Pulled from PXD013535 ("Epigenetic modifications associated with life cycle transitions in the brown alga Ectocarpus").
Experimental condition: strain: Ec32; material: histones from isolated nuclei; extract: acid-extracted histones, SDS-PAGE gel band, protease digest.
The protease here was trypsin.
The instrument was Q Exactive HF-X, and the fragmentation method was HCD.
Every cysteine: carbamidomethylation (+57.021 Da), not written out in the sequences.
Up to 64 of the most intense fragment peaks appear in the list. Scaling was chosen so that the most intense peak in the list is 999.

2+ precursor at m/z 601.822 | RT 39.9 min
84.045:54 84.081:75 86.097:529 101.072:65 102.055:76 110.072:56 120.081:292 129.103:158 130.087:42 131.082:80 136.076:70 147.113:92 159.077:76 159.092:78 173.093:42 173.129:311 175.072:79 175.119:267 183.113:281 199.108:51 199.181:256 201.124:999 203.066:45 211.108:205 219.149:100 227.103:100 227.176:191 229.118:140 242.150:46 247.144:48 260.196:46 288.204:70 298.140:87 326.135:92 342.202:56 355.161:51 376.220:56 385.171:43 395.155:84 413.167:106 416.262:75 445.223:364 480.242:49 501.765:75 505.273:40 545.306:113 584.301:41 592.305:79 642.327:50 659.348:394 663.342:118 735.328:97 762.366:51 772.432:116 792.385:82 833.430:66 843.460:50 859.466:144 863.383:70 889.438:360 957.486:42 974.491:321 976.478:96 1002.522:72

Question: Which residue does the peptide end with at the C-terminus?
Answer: Residue: arginine (R).

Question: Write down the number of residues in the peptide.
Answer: Residues: 12.

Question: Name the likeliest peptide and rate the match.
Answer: TVLPEASGVSSR 99%

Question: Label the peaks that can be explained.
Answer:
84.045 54 Imm-E-H2O
84.081 75 unassigned
86.097 529 Imm-L/I
101.072 65 unassigned
102.055 76 Imm-E
110.072 56 unassigned
120.081 292 unassigned
129.103 158 unassigned
130.087 42 unassigned
131.082 80 AS-CO internal
136.076 70 unassigned
147.113 92 unassigned
159.077 76 AS internal
159.092 78 unassigned
173.093 42 unassigned
173.129 311 a2
175.072 79 SS internal
175.119 267 y1
183.113 281 b2-H2O
199.108 51 PE-CO internal
199.181 256 unassigned
201.124 999 b2
203.066 45 unassigned
211.108 205 unassigned
219.149 100 unassigned
227.103 100 PE internal
227.176 191 unassigned
229.118 140 unassigned
242.150 46 unassigned
247.144 48 unassigned
260.196 46 unassigned
288.204 70 unassigned
298.140 87 PEA internal
326.135 92 unassigned
342.202 56 unassigned
355.161 51 unassigned
376.220 56 unassigned
385.171 43 PEAS internal
395.155 84 unassigned
413.167 106 unassigned
416.262 75 unassigned
445.223 364 y9++
480.242 49 unassigned
501.765 75 y10++
505.273 40 y5
545.306 113 unassigned
584.301 41 unassigned
592.305 79 y6
642.327 50 unassigned
659.348 394 unassigned
663.342 118 y7
735.328 97 unassigned
762.366 51 unassigned
772.432 116 unassigned
792.385 82 y8
833.430 66 unassigned
843.460 50 unassigned
859.466 144 unassigned
863.383 70 unassigned
889.438 360 y9
957.486 42 unassigned
974.491 321 unassigned
976.478 96 unassigned
1002.522 72 y10
Looks chimeric with: EVDSLNEQIR, charge 2, m/z 601.80; its peaks: b2 229.118, y2 288.204, y3 416.262, y4 545.306, y5 659.348, y6 772.432, y7 859.466, y8 974.491